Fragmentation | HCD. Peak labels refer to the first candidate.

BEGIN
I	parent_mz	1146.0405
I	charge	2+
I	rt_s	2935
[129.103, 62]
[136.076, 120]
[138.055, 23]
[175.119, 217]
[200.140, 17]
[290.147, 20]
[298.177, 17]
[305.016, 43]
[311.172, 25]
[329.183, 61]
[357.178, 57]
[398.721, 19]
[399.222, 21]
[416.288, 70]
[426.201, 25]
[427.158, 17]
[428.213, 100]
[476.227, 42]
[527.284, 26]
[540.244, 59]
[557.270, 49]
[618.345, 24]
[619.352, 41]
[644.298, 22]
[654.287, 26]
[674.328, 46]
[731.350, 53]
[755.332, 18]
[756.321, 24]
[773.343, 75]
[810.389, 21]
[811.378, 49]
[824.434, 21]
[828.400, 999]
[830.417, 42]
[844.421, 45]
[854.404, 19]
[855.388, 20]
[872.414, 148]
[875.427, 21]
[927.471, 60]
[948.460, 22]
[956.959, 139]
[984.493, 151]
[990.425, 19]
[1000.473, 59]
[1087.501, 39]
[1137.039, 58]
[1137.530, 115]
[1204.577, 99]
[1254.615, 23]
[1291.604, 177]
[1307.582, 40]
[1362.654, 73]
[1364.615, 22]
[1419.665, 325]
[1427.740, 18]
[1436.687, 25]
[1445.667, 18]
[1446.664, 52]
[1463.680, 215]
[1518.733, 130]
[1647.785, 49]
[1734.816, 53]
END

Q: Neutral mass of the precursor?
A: 2290.066 Da, where the mass equals 2 times (m/z − 1.00728).

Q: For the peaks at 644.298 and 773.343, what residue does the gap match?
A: Gap of 129.045 observed, consistent with residue mass 129.043 for glutamate (E).

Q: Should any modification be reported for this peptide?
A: Negative.

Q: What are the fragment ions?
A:
ion	m/z
y1	175.119
y2	290.147
y3	476.227
y5	674.328
y6	731.350
y7	828.400
y8	927.471
y9	984.493
y11	1204.577
y12	1291.604
y13	1362.654
y14	1419.665
y15	1518.733
y16	1647.785
y17	1734.816
b2	200.140
b3	329.183
b5	557.270
b6	644.298
b7	773.343
b8	872.414
b10	1000.473
b11	1087.501
b13	1307.582
b14	1364.615
b15	1463.680
y7-H2O	810.389
y7-NH3	811.378
b3-H2O	311.172
b4-NH3	426.201
b5-NH3	540.244
b7-H2O	755.332
b7-NH3	756.321
b8-H2O	854.404
b8-NH3	855.388
b15-H2O	1445.667
b15-NH3	1446.664
a8	844.421
prec-H2O++	1137.039
prec-NH3++	1137.530
int. EVGA	357.178
int. PGPTWD	654.287
imm. Y	136.076

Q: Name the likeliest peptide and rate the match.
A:
#1 KAENNSEVGASGYGVPGPTWDR | 99%